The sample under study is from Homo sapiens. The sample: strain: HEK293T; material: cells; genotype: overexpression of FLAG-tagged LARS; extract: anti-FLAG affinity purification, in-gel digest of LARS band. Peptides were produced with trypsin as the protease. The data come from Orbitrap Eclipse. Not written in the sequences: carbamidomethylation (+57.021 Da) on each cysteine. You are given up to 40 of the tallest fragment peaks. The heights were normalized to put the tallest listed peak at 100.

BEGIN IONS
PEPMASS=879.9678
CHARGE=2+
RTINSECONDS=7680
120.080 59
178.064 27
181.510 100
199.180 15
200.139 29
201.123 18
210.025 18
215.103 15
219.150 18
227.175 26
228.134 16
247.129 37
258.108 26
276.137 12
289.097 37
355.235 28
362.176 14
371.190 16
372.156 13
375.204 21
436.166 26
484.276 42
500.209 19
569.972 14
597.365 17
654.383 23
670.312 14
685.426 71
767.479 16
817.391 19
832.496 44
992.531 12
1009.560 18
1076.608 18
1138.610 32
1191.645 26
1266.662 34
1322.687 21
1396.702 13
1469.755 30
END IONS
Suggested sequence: ILQELGLNQEQFVDL
Estimated probability: 99%
Modifications: none
Monoisotopic mass: 1757.9200 Da
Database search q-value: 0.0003
Source protein: Flap endonuclease 1 (FEN1, P39748)
Location: 212-226
Organism: Homo sapiens
Cleavage: one end was not made by the enzyme
Residues whose order the peaks leave open: L7-Q9, F12-V13, D14-L15
Peak assignments: y2 (247.129); b2 (227.175); b3 (355.235); b4 (484.276); b5 (597.365); b6 (654.383); b9 (1009.560); b10 (1138.610); b11 (1266.662); b9-17 (992.531); b12-17 (1396.702); a2 (199.180); int LQE (371.190); int QFV (375.204); int NQEQ (500.209); imm(F) (120.080)